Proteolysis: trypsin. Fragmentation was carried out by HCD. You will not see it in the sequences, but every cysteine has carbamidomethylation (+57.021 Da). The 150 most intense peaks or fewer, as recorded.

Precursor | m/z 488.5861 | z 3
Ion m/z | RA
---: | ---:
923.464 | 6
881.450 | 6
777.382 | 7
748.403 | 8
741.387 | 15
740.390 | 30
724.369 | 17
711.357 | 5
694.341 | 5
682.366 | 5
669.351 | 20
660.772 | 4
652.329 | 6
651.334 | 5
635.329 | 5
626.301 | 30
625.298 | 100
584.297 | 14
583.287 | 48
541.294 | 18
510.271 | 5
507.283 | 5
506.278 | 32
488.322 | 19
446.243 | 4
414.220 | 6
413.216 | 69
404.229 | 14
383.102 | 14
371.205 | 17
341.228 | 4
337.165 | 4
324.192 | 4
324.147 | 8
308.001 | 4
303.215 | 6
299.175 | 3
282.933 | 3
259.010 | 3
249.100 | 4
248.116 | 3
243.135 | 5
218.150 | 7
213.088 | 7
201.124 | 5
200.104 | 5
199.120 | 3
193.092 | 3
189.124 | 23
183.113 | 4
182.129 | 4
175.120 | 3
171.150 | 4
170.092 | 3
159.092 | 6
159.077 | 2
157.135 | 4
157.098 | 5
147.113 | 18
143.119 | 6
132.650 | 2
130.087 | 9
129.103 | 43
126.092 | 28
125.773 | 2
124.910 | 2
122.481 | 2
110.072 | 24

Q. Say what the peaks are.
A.
m/z 147.11: y1
m/z 218.15: y2
m/z 404.23: y3
m/z 541.29: y4
m/z 669.35: y5
m/z 740.39: y6
m/z 199.12: b1
m/z 413.22: b3
m/z 510.27: b4
m/z 625.30: b5
m/z 724.37: b6
m/z 923.46: b8
m/z 129.10: y1-H2O
m/z 130.09: y1-NH3
m/z 201.12: y2-NH3
m/z 652.33: y5-NH3
m/z 200.10: int. AQ
m/z 213.09: int. DP
m/z 299.18: int. VAQ
m/z 324.15: int. HW
m/z 337.17: int. AQH
m/z 110.07: imm(H)
m/z 159.09: imm(W)
m/z 414.22: b3 isotope
m/z 626.30: b5 isotope
m/z 741.39: y6 isotope

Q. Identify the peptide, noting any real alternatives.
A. (ac)-RVDPDVAQHWAK
Certainty: secure

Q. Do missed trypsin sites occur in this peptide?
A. Yes: after R1 (1 in all).